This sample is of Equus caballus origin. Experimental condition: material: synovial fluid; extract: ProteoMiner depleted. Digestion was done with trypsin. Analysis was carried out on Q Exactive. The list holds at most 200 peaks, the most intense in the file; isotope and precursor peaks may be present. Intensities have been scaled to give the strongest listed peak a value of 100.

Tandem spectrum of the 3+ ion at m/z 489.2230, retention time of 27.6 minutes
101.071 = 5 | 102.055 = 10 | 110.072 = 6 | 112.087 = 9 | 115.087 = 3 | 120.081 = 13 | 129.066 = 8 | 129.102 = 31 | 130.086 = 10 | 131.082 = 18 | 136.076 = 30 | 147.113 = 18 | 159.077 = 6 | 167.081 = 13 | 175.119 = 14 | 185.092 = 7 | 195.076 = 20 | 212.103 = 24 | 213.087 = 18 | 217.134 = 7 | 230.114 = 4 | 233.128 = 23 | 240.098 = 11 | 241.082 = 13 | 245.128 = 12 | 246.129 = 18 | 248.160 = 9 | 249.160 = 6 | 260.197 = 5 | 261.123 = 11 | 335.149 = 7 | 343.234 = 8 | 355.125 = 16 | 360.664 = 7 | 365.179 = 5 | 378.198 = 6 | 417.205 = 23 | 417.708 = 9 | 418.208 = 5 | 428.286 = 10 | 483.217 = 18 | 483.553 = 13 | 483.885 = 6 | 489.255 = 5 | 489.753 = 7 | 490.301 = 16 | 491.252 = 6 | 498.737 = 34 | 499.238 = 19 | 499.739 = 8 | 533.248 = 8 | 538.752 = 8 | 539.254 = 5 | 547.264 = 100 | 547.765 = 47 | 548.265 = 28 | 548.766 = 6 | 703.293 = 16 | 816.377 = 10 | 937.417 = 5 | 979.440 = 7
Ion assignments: y1 = 175.119, y2 = 335.149, y3 = 491.252, y3++ = 246.129, y5++ = 360.664, y6++ = 417.205, y7++ = 498.737, y8++ = 547.264, y8+++ = 365.179, y5-NH3 = 703.293, y6-NH3 = 816.377, y7-NH3 = 979.440, y8-NH3++ = 538.752, b2-H2O = 240.098, b2-NH3 = 241.082, b3-H2O = 355.125, a1 = 101.071, a2 = 230.114, p-H2O+++ = 483.217, internal DP-CO = 185.092, internal DP = 213.087, internal PY-CO = 233.128, internal PY = 261.123, imm(E) = 102.055, imm(R-NH3) = 112.087, imm(Y) = 136.076, y6++ iso1 = 417.708, y6++ iso2 = 418.208, p-H2O+++ iso1 = 483.553, p-H2O+++ iso2 = 483.885, y7++ iso1 = 499.238, y7++ iso2 = 499.739, y8-NH3++ iso1 = 539.254, y8++ iso1 = 547.765, y8++ iso2 = 548.265, y8++ iso3 = 548.766
Matches:
* QEDPYLNDRC[Carbamidomethyl]R 99%
Formula: C59H92N20O22S
Calculated monoisotopic mass: 1464.6416 Da
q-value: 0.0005
From protein: Fibulin-1 (FBLN1, A0A3Q2GXX5)
Residues: 173-183
Organism: Equus caballus